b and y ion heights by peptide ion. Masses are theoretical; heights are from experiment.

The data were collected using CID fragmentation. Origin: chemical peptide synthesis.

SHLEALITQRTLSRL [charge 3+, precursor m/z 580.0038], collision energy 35
188.12, 0.1 y(3)(2+); 225.10, 11.5 b(2); 234.12, 0.1 b(4)(2+); 288.20, 0.1 y(2); 295.19, 0.3 y(5)(2+); 326.18, 0.1 b(6)(2+); 338.18, 6.5 b(3); 373.24, 0.3 y(6)(2+); 375.24, 0.5 y(3); 382.72, 0.1 b(7)(2+);
433.24, 0.3 b(8)(2+); 437.27, 0.6 y(7)(2+); 467.22, 2.3 b(4); 487.79, 3.8 y(8)(2+); 488.32, 3.8 y(4); 497.27, 0.2 b(9)(2+); 538.26, 1.3 b(5); 544.33, 5.2 y(9)(2+); 575.32, 0.1 b(10)(2+); 589.37, 0.7 y(5);
600.87, 2.6 y(10)(2+); 625.85, 0.3 b(11)(2+); 636.39, 14.9 y(11)(2+); 651.35, 1.4 b(6); 682.39, 0.2 b(12)(2+); 700.91, 50.0 y(12)(2+); 725.90, 0.2 b(13)(2+); 745.47, 0.3 y(6); 757.46, 100.0 y(13)(2+); 764.43, 0.9 b(7);
803.95, 2.5 b(14)(2+); 825.99, 0.2 y(14)(2+); 865.48, 0.2 b(8); 873.53, 0.1 y(7); 974.57, 0.2 y(8); 993.54, 0.1 b(9); 1087.66, 0.1 y(9); 1271.78, 0.1 y(11)

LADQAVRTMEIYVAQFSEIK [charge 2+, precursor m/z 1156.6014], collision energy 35
389.24, 1.5 y(3); 428.21, 0.5 b(4); 476.27, 8.9 y(4); 499.25, 1.8 b(5); 558.28, 5.7 b(10)(2+); 598.32, 2.9 b(6); 599.33, 1.2 y(10)(2+); 614.82, 7.5 b(11)(2+); 623.34, 15.9 y(5); 696.35, 5.5 b(12)(2+);
729.37, 1.4 y(12)(2+); 745.89, 3.9 b(13)(2+); 751.40, 9.1 y(6); 754.42, 8.9 b(7); 781.41, 2.5 b(14)(2+); 822.44, 35.8 y(7); 845.44, 7.1 b(15)(2+); 855.47, 4.2 b(8); 857.95, 4.2 y(14)(2+); 907.48, 3.4 y(15)(2+);
918.97, 11.8 b(16)(2+); 921.50, 19.1 y(8); 962.49, 2.1 b(17)(2+); 986.51, 10.8 b(9); 1007.03, 100.0 y(17)(2+); 1027.01, 5.3 b(18)(2+); 1064.54, 13.3 y(18)(2+); 1083.55, 9.0 b(19)(2+); 1084.57, 38.3 y(9); 1100.06, 5.6 y(19)(2+);
1115.55, 62.0 b(10); 1197.65, 16.7 y(10); 1228.64, 68.8 b(11); 1326.69, 8.1 y(11); 1391.70, 40.9 b(12); 1457.73, 3.9 y(12); 1490.77, 67.6 b(13); 1558.78, 6.6 y(13); 1561.80, 40.5 b(14); 1689.86, 28.0 b(15);
1714.88, 8.3 y(14); 1813.95, 0.9 y(15); 1836.93, 17.3 b(16); 1884.99, 0.9 y(16); 1923.96, 3.8 b(17)

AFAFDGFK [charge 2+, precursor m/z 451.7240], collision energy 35
147.11, 0.3 y(1); 219.11, 33.5 b(2); 233.62, 0.1 y(4)(2+); 290.15, 7.3 b(3); 294.18, 0.3 y(2); 342.67, 0.9 y(6)(2+); 351.20, 2.1 y(3); 416.21, 7.1 y(7)(2+); 437.22, 1.3 b(4); 466.23, 3.1 y(4);
552.25, 1.1 b(5); 609.27, 0.2 b(6); 613.30, 18.6 y(5); 684.34, 100.0 y(6); 756.34, 1.0 b(7); 831.40, 1.4 y(7)